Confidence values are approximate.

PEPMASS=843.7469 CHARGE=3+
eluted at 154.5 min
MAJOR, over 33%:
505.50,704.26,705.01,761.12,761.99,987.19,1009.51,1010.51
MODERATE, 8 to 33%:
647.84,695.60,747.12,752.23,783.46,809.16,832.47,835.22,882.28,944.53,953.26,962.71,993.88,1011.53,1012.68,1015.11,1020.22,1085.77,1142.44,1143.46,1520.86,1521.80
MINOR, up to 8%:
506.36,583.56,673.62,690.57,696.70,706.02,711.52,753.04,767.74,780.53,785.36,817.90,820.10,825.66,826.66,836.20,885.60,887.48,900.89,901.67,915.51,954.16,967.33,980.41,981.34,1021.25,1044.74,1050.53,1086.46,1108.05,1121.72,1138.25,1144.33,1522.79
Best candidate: RVFIMDNC(cam)EELIPEYLNFAR - 99%
PTMs: carbamidomethylation on C8
Molecular formula: C113H173N29O33S2
Monoisotopic mass: 2528.2192 Da
Backbone bonds with an ion: 6 of 19
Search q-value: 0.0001
Order taken from the database: R1-E10, Y15-F18, A19-R20
Fragment annotation: y_8++ at 505.50 | b_10++ at 647.84 | b_11-H2O++ at 695.60 | b_11++ at 704.26 | b_12-H2O++ or b_12-NH3++ at 752.23 | b_12++ at 761.12 | y_6 at 783.46 | b_13++ at 809.16 | y_8 at 1009.51 | y_8 M+1 at 1010.51 | b_18++ at 1142.44 | b_12 at 1520.86 | b_12 M+1 at 1521.80

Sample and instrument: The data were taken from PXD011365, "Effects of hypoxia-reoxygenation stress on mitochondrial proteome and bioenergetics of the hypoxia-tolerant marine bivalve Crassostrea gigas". Species: Magallana gigas. Recorded for this sample: material: gill mitochondria; extract: phosphoprotein-enriched mitochondrial proteins. The enzyme used for digestion was trypsin. Fragmentation: CID. Fragments were measured at unit resolution, so match them within 0.5 m/z.